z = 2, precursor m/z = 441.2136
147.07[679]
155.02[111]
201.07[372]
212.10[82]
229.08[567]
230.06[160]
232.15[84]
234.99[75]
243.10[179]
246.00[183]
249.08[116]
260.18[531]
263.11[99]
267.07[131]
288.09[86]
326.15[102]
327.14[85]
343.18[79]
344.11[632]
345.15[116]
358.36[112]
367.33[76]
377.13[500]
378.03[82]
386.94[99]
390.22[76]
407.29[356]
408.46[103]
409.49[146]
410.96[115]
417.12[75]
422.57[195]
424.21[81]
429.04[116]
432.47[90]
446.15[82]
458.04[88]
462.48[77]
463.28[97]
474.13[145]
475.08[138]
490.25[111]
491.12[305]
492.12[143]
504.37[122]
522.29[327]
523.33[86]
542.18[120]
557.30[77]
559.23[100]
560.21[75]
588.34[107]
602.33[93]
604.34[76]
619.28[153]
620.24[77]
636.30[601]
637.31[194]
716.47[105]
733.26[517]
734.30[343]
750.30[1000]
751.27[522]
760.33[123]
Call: MNNDFLK
P(correct): 99%
Mods: none
Molecular formula: C38H60N10O12S
Error: +1.5 ppm
Intensity explained: 46%
Bond coverage: 6 of 6
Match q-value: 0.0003
Protein match: Poly(3-hydroxyalkanoate) polymerase subunit PhaE (phaE, D6GU10)
Residues: 1-7
Species: Filifactor alocis
Measured neutral mass: 880.413 Da
Peaks accounted for: y1 147.07 | b2-NH3 229.08 | y2-NH3 243.10 | b2 246.00 | y2 260.18 | b3-NH3 343.18 | y3-NH3 390.22 | y3 407.29 | y3 isotope 408.46 | precursor-H2O++ 432.47 | y4 522.29 | y4 isotope 523.33 | y5-NH3 619.28 | y5-NH3 isotope 620.24 | y5 636.30 | y5 isotope 637.31 | y6 750.30 | y6 isotope 751.27

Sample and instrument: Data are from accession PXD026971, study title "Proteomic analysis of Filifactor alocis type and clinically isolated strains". In terms of species, the sample is from Filifactor alocis. Sample details: material: cells; medium: fastidious anaerobe agar; time: 3 days; extract: tryptic digest (PreOmics iST). Digestion protease: trypsin. The peptide ions were fragmented by HCD; the mass spectrometer was Orbitrap Fusion. Fragment m/z values are accurate only to about 0.5.